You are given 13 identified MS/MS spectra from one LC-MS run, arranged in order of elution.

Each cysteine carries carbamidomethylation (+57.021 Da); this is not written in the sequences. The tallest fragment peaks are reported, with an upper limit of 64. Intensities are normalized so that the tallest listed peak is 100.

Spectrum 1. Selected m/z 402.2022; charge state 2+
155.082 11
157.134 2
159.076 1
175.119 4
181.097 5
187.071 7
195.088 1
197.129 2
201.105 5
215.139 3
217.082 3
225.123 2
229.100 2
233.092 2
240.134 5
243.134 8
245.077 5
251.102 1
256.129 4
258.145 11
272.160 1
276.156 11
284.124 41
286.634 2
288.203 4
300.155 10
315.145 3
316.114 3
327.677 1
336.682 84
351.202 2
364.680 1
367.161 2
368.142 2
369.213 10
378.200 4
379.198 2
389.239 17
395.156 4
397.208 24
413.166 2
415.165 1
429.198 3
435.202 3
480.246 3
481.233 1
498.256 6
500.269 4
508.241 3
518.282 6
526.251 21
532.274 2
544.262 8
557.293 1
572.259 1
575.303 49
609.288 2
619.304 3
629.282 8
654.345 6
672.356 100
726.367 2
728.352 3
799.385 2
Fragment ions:
155.082	internal PG
159.076	internal GE-CO
187.071	internal GE
201.105	a2
215.139	internal EL-CO
225.123	internal EL-H2O
229.100	b2
243.134	internal EL
258.145	y2-H2O
276.156	y2
284.124	internal PGE
300.155	internal GEL
327.677	y6-H2O^2+
336.682	y6^2+
389.239	y3
397.208	internal PGEL
415.165	b4
429.198	internal GELE
500.269	y4-H2O
518.282	y4
526.251	internal PGELE
557.293	y5-H2O
575.303	y5
654.345	y6-H2O
672.356	y6
Peptide call: MPGELEK [secure]
Cleavages seen: 5 of 6
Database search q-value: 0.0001
Source protein: Superoxide dismutase (sodB, Q5LQZ2)
Organism: Ruegeria pomeroyi
Stretches of unproven order: E6-K7

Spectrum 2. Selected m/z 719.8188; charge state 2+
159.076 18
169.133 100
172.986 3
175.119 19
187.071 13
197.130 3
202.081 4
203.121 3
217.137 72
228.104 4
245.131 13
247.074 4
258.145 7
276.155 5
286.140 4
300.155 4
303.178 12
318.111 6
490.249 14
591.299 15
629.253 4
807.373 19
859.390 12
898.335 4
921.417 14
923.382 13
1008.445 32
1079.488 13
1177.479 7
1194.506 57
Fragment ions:
159.076	a2
175.119	y1
187.071	b2
258.145	a3
286.140	b3
859.390	y8-CH4SO
923.382	y8
Peptide call: EGVMVM[+15.9949]SEDQAAR [probable]
Cleavages seen: 4 of 12
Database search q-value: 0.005
Source protein: Homoserine O-acetyltransferase (metAA, Q5LSN6)
Organism: Ruegeria pomeroyi
Stretches of unproven order: E1-G2, M4-V5, M6-A12

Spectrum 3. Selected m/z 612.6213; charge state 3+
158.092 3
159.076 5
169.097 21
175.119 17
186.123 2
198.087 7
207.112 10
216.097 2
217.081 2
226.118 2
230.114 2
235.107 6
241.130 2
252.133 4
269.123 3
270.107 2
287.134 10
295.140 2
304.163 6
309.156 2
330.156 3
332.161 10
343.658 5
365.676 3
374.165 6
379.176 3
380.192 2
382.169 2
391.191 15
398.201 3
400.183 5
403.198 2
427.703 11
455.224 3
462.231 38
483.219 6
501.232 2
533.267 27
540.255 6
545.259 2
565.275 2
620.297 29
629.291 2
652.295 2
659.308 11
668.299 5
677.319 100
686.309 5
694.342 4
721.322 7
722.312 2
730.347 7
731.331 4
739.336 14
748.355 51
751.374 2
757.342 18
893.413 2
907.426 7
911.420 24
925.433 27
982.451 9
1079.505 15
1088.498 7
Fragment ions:
158.092	y1-NH3
159.076	internal SA
169.097	internal PA
175.119	y1
198.087	internal AGS-H2O
207.112	internal AY-CO
216.097	internal AGS
217.081	internal SE
226.118	internal GPA
230.114	internal TQ
235.107	internal AY
287.134	y2-NH3
304.163	y2
330.156	y7-H2O^2+
332.161	internal PAY
365.676	y8-H2O^2+
374.165	y3-NH3
382.169	b5-H2O
391.191	y3
398.201	internal PATQ
400.183	b5
403.198	internal APAY
455.224	internal PATQG
462.231	y4
483.219	b6-H2O
501.232	b6
533.267	y5
540.255	y11^2+
620.297	y6
629.291	b7
659.308	y7-H2O
668.299	b8-H2O
677.319	y7
686.309	b8
730.347	y8-H2O
731.331	y8-NH3
739.336	b9-H2O
748.355	y8
757.342	b9
893.413	y9-H2O
907.426	b11-H2O
911.420	y9
925.433	b11
982.451	y10
1079.505	y11
1088.498	b12
Peptide call: SSGPATQGAPAYAGSAASER [secure]
Cleavages seen: 15 of 19
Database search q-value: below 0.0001
Source protein: Uncharacterized protein (SPO2180, Q5LRF0)
Organism: Ruegeria pomeroyi
Stretches of unproven order: S1-A5

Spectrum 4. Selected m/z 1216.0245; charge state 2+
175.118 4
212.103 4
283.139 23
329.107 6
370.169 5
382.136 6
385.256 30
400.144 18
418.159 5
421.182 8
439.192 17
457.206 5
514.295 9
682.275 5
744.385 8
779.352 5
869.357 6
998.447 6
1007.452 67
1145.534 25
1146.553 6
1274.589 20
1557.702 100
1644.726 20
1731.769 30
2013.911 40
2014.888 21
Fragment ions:
175.118	y1
212.103	internal PGG
283.139	internal APGG
329.107	b4-H2O
370.169	internal PGGAS
385.256	y3
400.144	b5-H2O
418.159	b5
457.206	internal PGGASS
514.295	y4
682.275	b9-H2O
744.385	y6
779.352	y14^2+
998.447	y20-H2O^2+
1007.452	y20^2+
1145.534	y10
1274.589	y11
1557.702	y14
1644.726	y15
1731.769	y16
2013.911	y20
Peptide call: DGSSAPGGASSPGEEGSQETEEPLR [probable]
Cleavages seen: 10 of 24
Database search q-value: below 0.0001
Source protein: UvrABC system protein A (uvrA, Q5LRB1)
Organism: Ruegeria pomeroyi
Stretches of unproven order: D1-A5, P6-A9, P12-E14, G16-E19, T20-E21, P23-L24

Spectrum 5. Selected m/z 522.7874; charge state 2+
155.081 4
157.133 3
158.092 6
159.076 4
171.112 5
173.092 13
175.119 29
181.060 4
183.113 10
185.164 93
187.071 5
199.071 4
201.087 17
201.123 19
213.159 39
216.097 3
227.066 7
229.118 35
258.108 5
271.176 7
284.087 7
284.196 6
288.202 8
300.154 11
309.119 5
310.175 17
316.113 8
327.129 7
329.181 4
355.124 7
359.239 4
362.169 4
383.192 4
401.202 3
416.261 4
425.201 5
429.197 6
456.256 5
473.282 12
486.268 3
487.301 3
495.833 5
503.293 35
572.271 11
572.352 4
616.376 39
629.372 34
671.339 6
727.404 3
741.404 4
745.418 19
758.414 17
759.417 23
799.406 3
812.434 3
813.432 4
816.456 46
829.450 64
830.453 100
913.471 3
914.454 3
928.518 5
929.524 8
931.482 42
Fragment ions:
158.092	y1-NH3
175.119	y1
201.123	a2
229.118	b2
271.176	y2-NH3
288.202	y2
300.154	b3
316.113	internal DAE
329.181	internal ISQ
401.202	a4
416.261	y3
429.197	b4
486.268	y4-NH3
503.293	y4
616.376	y5
727.404	y6-H2O
745.418	y6
816.456	y7
913.471	y8-H2O
914.454	y8-NH3
931.482	y8
Peptide call: IDAEISQIR [secure]
Cleavages seen: 8 of 8
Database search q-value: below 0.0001
Source protein: Glutamate synthase family protein (SPO3272, Q5LND9)
Organism: Ruegeria pomeroyi
Stretches of unproven order: none
Probably co-isolated: LVAEGVNALR (2+, m/z 521.31): b2 213.159, b3 284.196, y3 359.239, y4 473.282, y5 572.352, y6 629.372, y7 758.414, y8 829.450, y9 928.518

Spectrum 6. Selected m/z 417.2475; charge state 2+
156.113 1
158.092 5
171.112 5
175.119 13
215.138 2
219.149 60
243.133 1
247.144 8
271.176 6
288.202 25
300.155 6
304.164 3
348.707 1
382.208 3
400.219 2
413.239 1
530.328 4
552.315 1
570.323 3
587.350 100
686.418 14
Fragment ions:
158.092	y1-NH3
171.112	internal GI
175.119	y1
215.138	internal IE-CO
219.149	a2
243.133	internal IE
247.144	b2
271.176	y2-NH3
288.202	y2
300.155	internal GIE
304.164	b3
400.219	y3-NH3
413.239	internal GIEL
530.328	y4
570.323	y5-NH3
587.350	y5
686.418	y6
Peptide call: FVGIELR [secure]
Cleavages seen: 5 of 6
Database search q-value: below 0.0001
Source protein: RDD family protein (SPO2568, Q5LQC4)
Organism: Ruegeria pomeroyi
Stretches of unproven order: I4-E5

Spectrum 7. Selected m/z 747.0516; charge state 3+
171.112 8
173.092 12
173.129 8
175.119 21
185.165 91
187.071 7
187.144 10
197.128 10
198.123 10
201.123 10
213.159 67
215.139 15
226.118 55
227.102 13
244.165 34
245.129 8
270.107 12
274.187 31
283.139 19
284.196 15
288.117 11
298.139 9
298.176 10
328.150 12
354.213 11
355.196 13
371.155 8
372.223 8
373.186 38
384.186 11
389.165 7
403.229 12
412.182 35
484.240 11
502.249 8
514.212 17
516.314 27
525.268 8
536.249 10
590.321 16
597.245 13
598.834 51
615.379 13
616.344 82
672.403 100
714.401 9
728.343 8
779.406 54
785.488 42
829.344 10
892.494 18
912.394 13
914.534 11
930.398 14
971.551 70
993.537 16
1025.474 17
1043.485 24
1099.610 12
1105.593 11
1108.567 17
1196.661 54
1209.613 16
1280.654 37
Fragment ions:
173.129	a2
175.119	y1
201.123	b2
270.107	internal ETG-H2O
274.187	y2
283.139	internal PQG
288.117	internal ETG
298.139	b3-H2O
328.150	internal PET
389.165	internal TGET
403.229	y3
412.182	internal PQGE
514.212	internal PETGE
516.314	y4
525.268	internal PQGEI
590.321	y11-NH3^2+
598.834	y11^2+
615.379	y5
672.403	y6
785.488	y7
912.394	b9-H2O
914.534	y8
930.398	b9
971.551	y9
1025.474	b10-H2O
1043.485	b10
1099.610	y10
1196.661	y11
Peptide call: VTDPETGETLPQGEIGVIEVR [secure]
Cleavages seen: 13 of 20
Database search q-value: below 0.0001
Source protein: Long-chain-fatty-acid--CoA ligase, putative (SPOA0282, Q5LKU7)
Organism: Ruegeria pomeroyi
Stretches of unproven order: V1-T2, D3-T9

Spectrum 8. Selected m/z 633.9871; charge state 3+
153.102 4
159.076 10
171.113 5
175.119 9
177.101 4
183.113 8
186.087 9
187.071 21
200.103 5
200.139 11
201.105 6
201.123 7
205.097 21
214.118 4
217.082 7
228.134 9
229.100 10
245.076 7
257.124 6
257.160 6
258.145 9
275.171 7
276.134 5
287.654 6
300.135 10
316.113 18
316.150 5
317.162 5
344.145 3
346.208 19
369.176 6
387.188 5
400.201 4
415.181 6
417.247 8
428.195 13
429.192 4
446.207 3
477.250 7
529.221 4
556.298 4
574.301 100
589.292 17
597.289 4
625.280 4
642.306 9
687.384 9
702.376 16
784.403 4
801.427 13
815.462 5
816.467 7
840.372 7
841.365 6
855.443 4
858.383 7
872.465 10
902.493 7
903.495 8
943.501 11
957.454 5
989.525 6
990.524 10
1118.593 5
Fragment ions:
159.076	a2
171.113	internal VA
183.113	internal LS-H2O
186.087	internal AN
187.071	b2
200.103	internal AQ
200.139	internal NL-CO
201.105	internal PM-CO
201.123	internal LS
214.118	internal VN
217.082	internal SE
228.134	internal NL
229.100	internal PM
245.076	internal DE
257.124	internal AAN
257.160	y2-H2O
258.145	y2-NH3
275.171	y2
287.654	y5^2+
300.135	internal PMA
316.113	b3
316.150	internal SEV
344.145	internal DEV
346.208	y3
387.188	a4
415.181	b4
428.195	internal PMAQ
477.250	y4
529.221	b5
574.301	y5
625.280	b6-NH3
642.306	b6
687.384	y6
784.403	y7-NH3
801.427	y7
840.372	b8-H2O
855.443	y8-NH3
858.383	b8
872.465	y8
943.501	y9
957.454	b9
Peptide call: ADEVNLSEVAANIPMAQK [secure]
Cleavages seen: 14 of 17
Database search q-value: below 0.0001
Source protein: Ferric iron ABC transporter, periplasmic ferric iron-binding protein (SPO3287, Q5LNC5)
Organism: Ruegeria pomeroyi
Stretches of unproven order: A1-D2, S7-E8, Q17-K18
Probably co-isolated: FGASSLLGDIER (2+, m/z 632.83): y1 175.119, b2 205.097, b3 276.134, y3 417.247, y5 589.292, y6 702.376, y7 815.462, y8 902.493, y9 989.525

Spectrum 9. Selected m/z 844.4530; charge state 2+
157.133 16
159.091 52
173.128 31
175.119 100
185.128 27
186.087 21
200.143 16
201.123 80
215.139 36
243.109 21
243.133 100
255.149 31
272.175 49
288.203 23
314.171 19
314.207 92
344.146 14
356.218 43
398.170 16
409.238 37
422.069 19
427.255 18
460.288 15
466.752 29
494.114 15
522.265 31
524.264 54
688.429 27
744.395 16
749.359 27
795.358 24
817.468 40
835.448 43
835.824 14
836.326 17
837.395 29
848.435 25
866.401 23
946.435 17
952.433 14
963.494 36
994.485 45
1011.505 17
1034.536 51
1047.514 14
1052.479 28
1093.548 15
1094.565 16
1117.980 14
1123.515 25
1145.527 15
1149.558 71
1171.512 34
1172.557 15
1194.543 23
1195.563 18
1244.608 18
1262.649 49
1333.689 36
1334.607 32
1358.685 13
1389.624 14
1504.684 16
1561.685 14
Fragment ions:
173.128	a2
175.119	y1
201.123	b2
314.207	b3
466.752	y7^2+
524.264	y8^2+
688.429	y5
744.395	y12^2+
817.468	y6
835.448	parent-H2O^2+
1047.514	y8
1145.527	y9-NH3
1244.608	b11
Peptide call: SLLLVDDDEPFLRR [secure]
Cleavages seen: 8 of 13
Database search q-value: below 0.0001
Source protein: Photosynthetic apparatus regulatory protein RegA (regA, A0A5C6)
Organism: Ruegeria pomeroyi
Stretches of unproven order: S1-L2, L4-D6, P10-F11, L12-R13
Probably co-isolated: IELALDAQNNFTALR (2+, m/z 844.95): b2 243.133, y2 288.203, b3 356.218, b4 427.255, y4 460.288, y8 963.494, y9 1034.536, y10 1149.558, y11 1262.649, y12 1333.689

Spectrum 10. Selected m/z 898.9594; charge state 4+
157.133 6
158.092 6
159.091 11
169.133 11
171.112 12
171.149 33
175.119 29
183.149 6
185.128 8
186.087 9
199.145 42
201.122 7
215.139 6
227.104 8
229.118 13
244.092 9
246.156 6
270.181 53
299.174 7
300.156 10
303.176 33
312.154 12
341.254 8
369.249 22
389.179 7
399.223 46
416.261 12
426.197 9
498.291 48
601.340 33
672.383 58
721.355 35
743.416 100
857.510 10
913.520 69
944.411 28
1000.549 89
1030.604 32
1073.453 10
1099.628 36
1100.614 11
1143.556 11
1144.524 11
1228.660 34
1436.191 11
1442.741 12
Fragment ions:
157.133	internal AL-CO
158.092	y1-NH3
171.112	internal VA
171.149	a2
175.119	y1
185.128	internal AL
186.087	internal NA
199.145	b2
201.122	internal VE-CO
215.139	internal LT
227.104	internal EP
229.118	internal VE
246.156	y2
270.181	b3
300.156	internal AVE
303.176	y3
312.154	internal PVD
341.254	a4
369.249	b4
399.223	internal VAVE
416.261	y4
498.291	b5
601.340	y6
672.383	y7
743.416	y8
913.520	y10
1000.549	y11
1099.628	y12
1228.660	y13
1442.741	y15
Peptide call: VVAVEPETSCALNAALTNGGPVDVEVSGIAANALGAR [probable]
Cleavages seen: 16 of 36
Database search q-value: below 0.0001
Source protein: Pyridoxal-phosphate dependent enzyme family protein (SPO3341, Q5LN71)
Organism: Ruegeria pomeroyi
Stretches of unproven order: P6-V22, D23-V24, G28-I29, N32-A33

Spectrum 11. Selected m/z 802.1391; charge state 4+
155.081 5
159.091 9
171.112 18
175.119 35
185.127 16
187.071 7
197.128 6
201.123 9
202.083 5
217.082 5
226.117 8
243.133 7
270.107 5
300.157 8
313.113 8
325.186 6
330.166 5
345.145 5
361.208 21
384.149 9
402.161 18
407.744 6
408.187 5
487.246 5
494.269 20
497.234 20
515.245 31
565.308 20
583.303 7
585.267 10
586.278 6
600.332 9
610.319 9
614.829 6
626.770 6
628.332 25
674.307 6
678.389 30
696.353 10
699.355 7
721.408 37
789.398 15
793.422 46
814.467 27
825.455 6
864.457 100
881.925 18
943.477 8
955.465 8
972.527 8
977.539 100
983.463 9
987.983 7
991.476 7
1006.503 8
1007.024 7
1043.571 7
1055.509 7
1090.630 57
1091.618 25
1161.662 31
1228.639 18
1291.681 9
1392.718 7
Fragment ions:
175.119	y1
585.267	b6
614.829	y11^2+
696.353	y12^2+
825.455	y7
881.925	y16^2+
955.465	y17^2+
972.527	y8
983.463	b11
1043.571	y9
1055.509	y19^2+
1228.639	y11
Peptide call: MADPGLAAAQGLEAFGEGQYGQAFDHLLTAR [probable]
Cleavages seen: 11 of 30
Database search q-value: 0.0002
Source protein: Tetratricopeptide repeat protein 38 (SPO2887, Q5LPG1)
Organism: Ruegeria pomeroyi
Stretches of unproven order: M1-L6, A7-G11, E13-A14, G16-Q19, G21-Q22, D25-A30
Probably co-isolated: IGGSEALLADLAATFR (2+, m/z 802.93): b2 171.112, y4 494.269, b6 515.245, y5 565.308, b7 628.332, y6 678.389, y7 793.422, y8 864.457, y9 977.539, y10 1090.630, y11 1161.662

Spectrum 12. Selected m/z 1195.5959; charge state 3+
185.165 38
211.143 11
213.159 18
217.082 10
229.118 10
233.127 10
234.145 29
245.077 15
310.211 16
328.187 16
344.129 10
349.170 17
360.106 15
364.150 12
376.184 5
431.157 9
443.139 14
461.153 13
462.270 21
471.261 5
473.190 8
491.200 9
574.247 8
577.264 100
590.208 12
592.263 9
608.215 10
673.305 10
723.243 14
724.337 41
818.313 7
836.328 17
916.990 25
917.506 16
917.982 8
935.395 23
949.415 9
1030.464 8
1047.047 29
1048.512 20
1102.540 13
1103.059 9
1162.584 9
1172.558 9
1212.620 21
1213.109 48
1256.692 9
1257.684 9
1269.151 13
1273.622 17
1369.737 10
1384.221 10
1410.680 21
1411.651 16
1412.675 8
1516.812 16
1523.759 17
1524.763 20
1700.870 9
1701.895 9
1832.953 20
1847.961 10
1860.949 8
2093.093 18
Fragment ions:
185.165	a2
211.143	internal PL
213.159	b2
217.082	internal DT
229.118	internal ID
234.145	y2
245.077	internal DE
310.211	internal PLV
328.187	b3
344.129	internal PMD
349.170	y3
360.106	internal DED
364.150	internal DTF
376.184	internal FDL
431.157	internal PMDS
461.153	internal DEDT
471.261	internal PYPL
473.190	internal IDED
577.264	y5
673.305	b6
724.337	y6
916.990	y16^2+
935.395	b8
1030.464	b9-H2O
1047.047	y18^2+
1102.540	y19-H2O^2+
1103.059	y19-NH3^2+
1172.558	y10
1212.620	y21^2+
1269.151	y22^2+
1273.622	y11
1410.680	y12
1523.759	y13
1524.763	y13 13C
1832.953	y16
2093.093	y18
Peptide call: VIDEDTFDLITTEPYPLVLHTATYIFPMDSK [secure]
Cleavages seen: 16 of 30
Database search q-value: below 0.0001
Source protein: Oligopeptide/dipeptide ABC transporter, periplasmic substrate-binding protein (SPO3774, Q5LLZ1)
Organism: Ruegeria pomeroyi
Stretches of unproven order: V1-I2, E4-T6, F7-D8, T11-E13, P14-Y15, P16-V18, A22-I25, P27-M28, S30-K31

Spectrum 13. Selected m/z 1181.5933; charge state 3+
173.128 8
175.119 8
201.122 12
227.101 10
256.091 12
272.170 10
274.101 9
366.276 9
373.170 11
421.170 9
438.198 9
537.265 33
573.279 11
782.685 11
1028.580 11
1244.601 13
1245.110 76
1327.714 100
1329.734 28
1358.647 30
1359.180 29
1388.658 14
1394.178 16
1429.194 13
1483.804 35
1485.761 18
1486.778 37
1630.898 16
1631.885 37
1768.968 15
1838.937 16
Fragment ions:
173.128	internal TV-CO
175.119	y1
201.122	internal TV
227.101	internal PE
256.091	b3-H2O
274.101	b3
373.170	b4
573.279	b6
1028.580	y10
1244.601	y23^2+
1327.714	y13
1429.194	y27^2+
1483.804	y15
1485.761	y28^2+
1630.898	y16
1838.937	y18
Peptide call: GDTVSIIAANIPEMYEAHFGVPMAGAVLNAINTR [probable]
Cleavages seen: 11 of 33
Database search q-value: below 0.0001
Source protein: 3-methylmercaptopropionyl-CoA ligase (SPO0677, Q5LVM3)
Organism: Ruegeria pomeroyi
Stretches of unproven order: G1-T3, S5-I6, A8-I11, P12-E16, A17-H18, G20-V21, P22-A24, G25-T33

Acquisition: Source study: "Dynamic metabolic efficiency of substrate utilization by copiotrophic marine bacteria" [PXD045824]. The study's record names Alteromonas macleodii and Ruegeria pomeroyi DSS-3. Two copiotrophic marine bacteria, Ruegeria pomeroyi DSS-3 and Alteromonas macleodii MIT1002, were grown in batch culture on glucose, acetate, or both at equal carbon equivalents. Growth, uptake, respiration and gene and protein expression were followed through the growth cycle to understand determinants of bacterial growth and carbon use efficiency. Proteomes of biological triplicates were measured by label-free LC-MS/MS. Experimental condition: strain: DSS-3; material: cells; medium: acetate. The proteins underwent trypsin digestion. The peptides were measured on Orbitrap Fusion.